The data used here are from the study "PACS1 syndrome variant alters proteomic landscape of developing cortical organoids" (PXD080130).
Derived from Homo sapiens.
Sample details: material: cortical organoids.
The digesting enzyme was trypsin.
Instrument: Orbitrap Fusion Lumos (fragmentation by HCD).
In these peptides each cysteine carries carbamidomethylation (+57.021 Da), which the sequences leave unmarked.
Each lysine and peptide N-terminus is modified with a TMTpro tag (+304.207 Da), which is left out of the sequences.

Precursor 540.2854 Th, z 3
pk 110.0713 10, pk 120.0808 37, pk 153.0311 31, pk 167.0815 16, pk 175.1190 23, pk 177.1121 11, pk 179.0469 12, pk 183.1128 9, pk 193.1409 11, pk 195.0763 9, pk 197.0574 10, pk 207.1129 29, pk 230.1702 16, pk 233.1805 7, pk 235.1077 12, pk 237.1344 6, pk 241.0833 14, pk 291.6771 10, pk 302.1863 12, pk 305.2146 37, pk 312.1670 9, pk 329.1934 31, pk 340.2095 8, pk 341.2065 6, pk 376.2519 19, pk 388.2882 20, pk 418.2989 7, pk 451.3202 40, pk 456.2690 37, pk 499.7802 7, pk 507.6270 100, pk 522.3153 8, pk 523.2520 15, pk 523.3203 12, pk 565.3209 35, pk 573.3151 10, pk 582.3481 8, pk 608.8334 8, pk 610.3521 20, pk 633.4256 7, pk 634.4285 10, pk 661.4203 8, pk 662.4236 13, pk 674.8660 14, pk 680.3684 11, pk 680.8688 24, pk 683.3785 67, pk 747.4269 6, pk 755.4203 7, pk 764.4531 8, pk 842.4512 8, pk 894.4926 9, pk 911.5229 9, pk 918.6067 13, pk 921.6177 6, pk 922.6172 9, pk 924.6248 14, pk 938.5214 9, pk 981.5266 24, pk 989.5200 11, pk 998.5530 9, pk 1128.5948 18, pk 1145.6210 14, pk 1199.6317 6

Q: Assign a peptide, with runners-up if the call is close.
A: AFSFS[Phospho]LPRPGR
Probability: 99%

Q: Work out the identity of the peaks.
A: 175.1190 y1+, 329.1934 y3+, 582.3481 y5+, 291.6771 y5++, 376.2519 b1+, 523.3203 b2+, 610.3521 b3+, 312.1670 y3-NH3+, 565.3209 y5-NH3+, 764.4531 y7-H3PO4+, 911.5229 y8-H3PO4+, 456.2690 y8-H3PO4++, 998.5530 y9-H3PO4+, 499.7802 y9-H3PO4++, 1145.6210 y10-H3PO4+, 573.3151 y10-H3PO4++, 507.6270 precursor-H3PO4+++, 120.0808 F immonium, 305.2146 intact tag

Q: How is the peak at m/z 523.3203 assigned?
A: The ion at m/z 523.3203 is b2+, corresponding to the first 2 residues (AF), charge 1+.

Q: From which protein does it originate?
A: RAS guanyl-releasing protein 2 (RASGRP2, Q7LDG7), residues 574 to 584.

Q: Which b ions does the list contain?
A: b1, b2 and b3.

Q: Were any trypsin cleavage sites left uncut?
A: None.